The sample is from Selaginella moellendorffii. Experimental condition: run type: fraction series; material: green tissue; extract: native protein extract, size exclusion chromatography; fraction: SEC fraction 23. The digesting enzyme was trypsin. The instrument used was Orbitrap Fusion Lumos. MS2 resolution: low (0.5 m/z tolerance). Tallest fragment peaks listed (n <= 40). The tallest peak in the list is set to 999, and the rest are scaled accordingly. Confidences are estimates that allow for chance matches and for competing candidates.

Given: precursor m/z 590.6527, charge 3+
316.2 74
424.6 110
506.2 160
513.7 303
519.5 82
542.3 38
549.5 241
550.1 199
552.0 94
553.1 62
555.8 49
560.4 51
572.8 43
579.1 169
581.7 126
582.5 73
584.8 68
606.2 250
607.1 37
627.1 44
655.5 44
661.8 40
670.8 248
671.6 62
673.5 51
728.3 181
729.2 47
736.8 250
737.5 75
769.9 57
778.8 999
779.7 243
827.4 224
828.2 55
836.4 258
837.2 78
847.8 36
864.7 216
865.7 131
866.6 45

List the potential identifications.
{"VDTDELSYPLHVLLR": "firm, 99%"}

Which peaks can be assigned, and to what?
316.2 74 b3
424.6 110 y7^2
506.2 160 y8^2
513.7 303 ?
519.5 82 y13^3
542.3 38 b5-H2O
549.5 241 y9^2
550.1 199 ?
552.0 94 ?
553.1 62 ?
555.8 49 ?
560.4 51 b5
572.8 43 ?
579.1 169 ?
581.7 126 ?
582.5 73 ?
584.8 68 parent-H2O^3
606.2 250 y10^2
607.1 37 ?
627.1 44 ?
655.5 44 ?
661.8 40 ?
670.8 248 y11^2
671.6 62 ?
673.5 51 b6
728.3 181 y12^2
729.2 47 ?
736.8 250 ?
737.5 75 ?
769.9 57 ?
778.8 999 y13^2
779.7 243 ?
827.4 224 ?
828.2 55 ?
836.4 258 y14^2
837.2 78 ?
847.8 36 ?
864.7 216 ?
865.7 131 ?
866.6 45 ?

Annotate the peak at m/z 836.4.
The peak at m/z 836.4 is the ion y14^2, which here means the last 14 residues (DTDELSYPLHVLLR), charge 2+.